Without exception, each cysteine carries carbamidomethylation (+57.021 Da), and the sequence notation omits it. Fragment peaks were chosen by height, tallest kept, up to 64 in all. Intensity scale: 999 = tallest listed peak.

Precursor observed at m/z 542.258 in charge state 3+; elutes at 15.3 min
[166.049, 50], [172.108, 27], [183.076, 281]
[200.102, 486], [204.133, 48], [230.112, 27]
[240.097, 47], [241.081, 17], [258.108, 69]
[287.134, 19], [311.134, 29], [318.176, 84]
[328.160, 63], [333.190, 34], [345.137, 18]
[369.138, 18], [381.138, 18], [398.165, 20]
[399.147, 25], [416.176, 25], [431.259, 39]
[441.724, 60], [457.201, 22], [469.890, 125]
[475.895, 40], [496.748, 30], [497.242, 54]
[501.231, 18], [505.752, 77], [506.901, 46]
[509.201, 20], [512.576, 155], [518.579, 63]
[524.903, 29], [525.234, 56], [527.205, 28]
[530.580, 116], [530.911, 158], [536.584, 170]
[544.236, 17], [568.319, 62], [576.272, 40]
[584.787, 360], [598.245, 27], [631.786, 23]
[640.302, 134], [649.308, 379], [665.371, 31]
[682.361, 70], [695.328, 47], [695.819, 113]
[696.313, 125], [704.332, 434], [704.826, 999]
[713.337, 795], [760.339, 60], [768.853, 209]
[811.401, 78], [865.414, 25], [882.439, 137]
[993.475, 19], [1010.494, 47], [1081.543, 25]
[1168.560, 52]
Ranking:
1. AQQESAQAENHLNGK	confident, 99%
PTMs: none | Monoisotopic mass: 1623.7601 Da | Share of listed intensity explained: 81% | Bond coverage: 13 of 14 | Precursor neutral mass: 1623.752 Da | Order not fixed by the main ion series: G14-K15
Peaks accounted for:
mz,ion
172.108,a2
183.076,b2-NH3
200.102,b2
204.133,y2
230.112,int QE-CO
240.097,int QE-H2O
258.108,int QE
287.134,int SAQ
311.134,b3-NH3
318.176,y3
328.160,b3
345.137,int QES
416.176,int QESA
431.259,y4
441.724,y8^2+
457.201,b4
475.895,y13^3+
496.748,y9-H2O^2+
497.242,y9-NH3^2+
505.752,y9^2+
518.579,y14^3+
527.205,b5-NH3
536.584,precursor-NH3^3+
544.236,b5
568.319,y5
576.272,y11-NH3^2+
584.787,y11^2+
598.245,b6-NH3
640.302,y12-H2O^2+
649.308,y12^2+
682.361,y6
704.332,y13-H2O^2+
704.826,y13-NH3^2+
713.337,y13^2+
768.853,y14-NH3^2+
811.401,y7
865.414,y8-NH3
882.439,y8
993.475,y9-NH3
1010.494,y9
1081.543,y10
1168.560,y11

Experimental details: Experimental condition: run type: standard. These are HCD spectra. Source: synthetic peptides.